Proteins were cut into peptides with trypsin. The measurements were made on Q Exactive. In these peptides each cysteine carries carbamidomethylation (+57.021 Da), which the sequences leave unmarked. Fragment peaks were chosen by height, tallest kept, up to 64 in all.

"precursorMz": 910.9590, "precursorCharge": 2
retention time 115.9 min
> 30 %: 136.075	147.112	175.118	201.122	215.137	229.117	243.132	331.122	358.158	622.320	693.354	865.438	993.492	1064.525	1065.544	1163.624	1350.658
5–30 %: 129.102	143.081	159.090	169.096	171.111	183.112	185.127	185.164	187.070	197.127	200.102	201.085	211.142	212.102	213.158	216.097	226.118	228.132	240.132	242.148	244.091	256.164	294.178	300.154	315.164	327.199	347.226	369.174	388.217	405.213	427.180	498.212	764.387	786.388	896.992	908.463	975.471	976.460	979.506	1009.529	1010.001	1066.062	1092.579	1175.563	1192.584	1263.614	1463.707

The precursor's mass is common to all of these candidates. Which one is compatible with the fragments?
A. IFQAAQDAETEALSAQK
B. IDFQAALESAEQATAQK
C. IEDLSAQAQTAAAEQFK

Option C.

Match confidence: secure
Peak identities: 147.112 [y1] | 294.178 [y2] | 622.320 [y5] | 693.354 [y6] | 764.387 [y7] | 865.438 [y8] | 993.492 [y9] | 1064.525 [y10] | 1192.584 [y11] | 1263.614 [y12] | 1350.658 [y13] | 243.132 [b2] | 358.158 [b3] | 129.102 [y1-H2O] | 405.213 [y3-NH3] | 975.471 [y9-H2O] | 976.460 [y9-NH3] | 1175.563 [y11-NH3] | 215.137 [a2] | 143.081 [internal-AA] | 183.112 [internal-LS-H2O] | 200.102 [internal-AQ] | 201.085 [internal-AE] | 201.122 [internal-LS] | 229.117 [internal-DL] | 315.164 [internal-TAAA]